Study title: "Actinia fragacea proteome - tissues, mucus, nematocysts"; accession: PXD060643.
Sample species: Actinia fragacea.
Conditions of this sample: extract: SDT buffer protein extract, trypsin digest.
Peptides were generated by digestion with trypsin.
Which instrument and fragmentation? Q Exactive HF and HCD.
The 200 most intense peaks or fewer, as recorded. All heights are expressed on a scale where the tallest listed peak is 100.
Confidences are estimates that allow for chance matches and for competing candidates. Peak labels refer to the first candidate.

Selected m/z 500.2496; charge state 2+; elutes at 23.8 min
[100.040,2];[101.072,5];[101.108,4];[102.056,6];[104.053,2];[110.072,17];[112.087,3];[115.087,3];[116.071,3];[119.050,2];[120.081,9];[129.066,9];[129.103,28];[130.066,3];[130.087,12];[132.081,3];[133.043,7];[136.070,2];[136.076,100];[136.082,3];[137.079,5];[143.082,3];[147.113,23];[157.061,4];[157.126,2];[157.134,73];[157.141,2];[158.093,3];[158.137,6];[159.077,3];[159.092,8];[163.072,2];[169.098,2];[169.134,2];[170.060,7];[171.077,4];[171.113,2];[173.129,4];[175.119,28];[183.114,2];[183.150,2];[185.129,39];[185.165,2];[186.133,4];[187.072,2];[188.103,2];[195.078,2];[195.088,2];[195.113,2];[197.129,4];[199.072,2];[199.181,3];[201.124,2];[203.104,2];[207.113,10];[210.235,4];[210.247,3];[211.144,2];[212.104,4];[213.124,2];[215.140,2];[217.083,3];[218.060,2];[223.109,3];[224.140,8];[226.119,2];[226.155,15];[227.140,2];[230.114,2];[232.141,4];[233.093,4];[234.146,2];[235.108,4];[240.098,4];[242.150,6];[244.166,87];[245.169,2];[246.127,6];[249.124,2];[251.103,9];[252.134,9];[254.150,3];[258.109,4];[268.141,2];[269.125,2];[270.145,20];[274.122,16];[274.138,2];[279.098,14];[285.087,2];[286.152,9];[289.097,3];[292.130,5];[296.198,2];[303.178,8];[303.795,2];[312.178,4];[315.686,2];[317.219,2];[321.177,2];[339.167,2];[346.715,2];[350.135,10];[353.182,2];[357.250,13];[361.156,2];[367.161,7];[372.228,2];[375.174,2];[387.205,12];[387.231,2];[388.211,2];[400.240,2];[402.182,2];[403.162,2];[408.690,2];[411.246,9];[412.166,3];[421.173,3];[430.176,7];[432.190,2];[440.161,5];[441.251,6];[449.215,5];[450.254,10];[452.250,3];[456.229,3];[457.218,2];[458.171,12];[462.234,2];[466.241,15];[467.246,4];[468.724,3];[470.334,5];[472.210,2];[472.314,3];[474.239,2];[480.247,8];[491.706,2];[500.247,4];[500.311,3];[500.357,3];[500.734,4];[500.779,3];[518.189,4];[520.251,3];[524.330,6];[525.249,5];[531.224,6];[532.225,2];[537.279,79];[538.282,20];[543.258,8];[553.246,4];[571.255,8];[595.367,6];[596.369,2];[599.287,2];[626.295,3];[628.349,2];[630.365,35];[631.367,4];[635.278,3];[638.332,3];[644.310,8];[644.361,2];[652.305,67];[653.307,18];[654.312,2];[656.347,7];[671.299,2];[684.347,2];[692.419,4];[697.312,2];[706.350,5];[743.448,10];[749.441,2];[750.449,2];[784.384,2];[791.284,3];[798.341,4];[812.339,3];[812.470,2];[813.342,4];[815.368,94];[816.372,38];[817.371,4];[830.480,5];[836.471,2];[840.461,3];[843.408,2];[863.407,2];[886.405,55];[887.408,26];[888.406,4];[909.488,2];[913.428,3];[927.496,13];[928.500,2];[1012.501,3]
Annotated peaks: 175.119 [y1 +R], 303.178 [y2 +Q], 466.241 [y3 +Y], 537.279 [y4 +A], 652.305 [y5 +D], 815.368 [y6 +Y], 886.405 [y7 +A], 185.129 [b2 +LA], 158.093 [y1-NH3], 286.152 [y2-NH3], 449.215 [y3-NH3], 520.251 [y4-NH3], 635.278 [y5-NH3], 798.341 [y6-NH3], 157.134 [a2], 500.247 [precursor^2], 159.077 [int. DA-CO], 187.072 [int. DA], 207.113 [int. AY-CO], 235.108 [int. AY], 251.103 [int. YD-CO], 279.098 [int. YD], 292.130 [int. YQ], 350.135 [int. AYD], 421.173 [int. AYDA], 101.072 [imm. Q], 112.087 [imm. R-NH3], 136.076 [imm. Y], 137.079 [imm. Y isotope], 158.137 [a2 isotope], 186.133 [b2 isotope], 467.246 [y3 isotope], 538.282 [y4 isotope], 653.307 [y5 isotope], 654.312 [y5 2nd isotope], 816.372 [y6 isotope], 817.371 [y6 2nd isotope], 887.408 [y7 isotope], 888.406 [y7 2nd isotope]
First choice: LAYDAYQR (99%)
Mods: none
Elemental formula: C45H66N12O14
Theoretical neutral mass: 998.4821 Da
Share of listed intensity explained: 49%
Bond coverage: 7 of 7
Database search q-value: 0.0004
Order not fixed by the main ion series: none